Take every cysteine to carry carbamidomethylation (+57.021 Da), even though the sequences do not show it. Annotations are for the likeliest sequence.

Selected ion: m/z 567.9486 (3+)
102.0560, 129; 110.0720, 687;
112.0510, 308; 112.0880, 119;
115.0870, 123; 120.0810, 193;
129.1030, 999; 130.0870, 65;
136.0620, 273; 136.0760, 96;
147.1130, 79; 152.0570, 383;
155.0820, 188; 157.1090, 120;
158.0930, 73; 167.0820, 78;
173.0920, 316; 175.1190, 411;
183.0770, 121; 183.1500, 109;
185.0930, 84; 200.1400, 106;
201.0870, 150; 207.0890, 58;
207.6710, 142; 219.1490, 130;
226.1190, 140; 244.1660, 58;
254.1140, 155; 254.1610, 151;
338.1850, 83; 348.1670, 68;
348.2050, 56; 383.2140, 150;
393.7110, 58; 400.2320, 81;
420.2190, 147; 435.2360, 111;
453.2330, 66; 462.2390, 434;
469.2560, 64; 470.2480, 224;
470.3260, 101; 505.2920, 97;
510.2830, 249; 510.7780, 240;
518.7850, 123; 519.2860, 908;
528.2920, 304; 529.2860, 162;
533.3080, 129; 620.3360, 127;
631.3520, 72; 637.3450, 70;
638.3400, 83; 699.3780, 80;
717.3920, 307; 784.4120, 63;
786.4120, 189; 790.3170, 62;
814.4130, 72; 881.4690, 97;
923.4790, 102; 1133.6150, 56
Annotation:
* 175.12 = y1+ +R
* 420.22 = y4+ +SAS
* 533.31 = y5+ +L
* 620.34 = y6+ +S
* 717.39 = y7+ +P
* 201.09 = b2+ +EA
* 157.11 = y1-H2O+
* 158.09 = y1-NH3+
* 699.38 = y7-H2O+
* 786.41 = y8-H3PO4+
* 393.71 = y8-H3PO4++
* 923.48 = y9-H3PO4+
* 462.24 = y9-H3PO4++
* 518.79 = y10-H3PO4++
* 1133.62 = y11-H3PO4+
* 631.35 = y12-H3PO4++
* 183.08 = b2-H2O+
* 254.11 = b3-H2O+
* 102.06 = a1+
* 173.09 = a2+
* 348.21 = int. PLH
* 110.07 = H immonium
* 112.09 = R-NH3 immonium
Possible peptides:
* EAAAKPLHS[Phospho]PSLSASR, probability 99%
Chemical formula: C69H117N22O26P; Calculated mass: 1700.8247 Da; Precursor mass error: -0.4 ppm; Matched intensity: 37%; Cleavages seen: 6 of 15; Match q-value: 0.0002; Organism: Neurospora crassa; Precursor neutral mass: 1700.824 Da; Order not shown by the fragments: E1-A2, A3-S9, S13-S15

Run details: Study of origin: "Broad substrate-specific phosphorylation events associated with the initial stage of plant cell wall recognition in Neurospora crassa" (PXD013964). The sample material stems from Neurospora crassa. The sample: strain: FGSC 2489; genotype: wild type; medium: Vogel's salts, pre-grown on 2% sucrose; treatment: D-xylose; dose: 2 mM; time: 2 minute; extract: IMAC phosphopeptide enrichment. The protease used was trypsin. Data were collected on Q Exactive.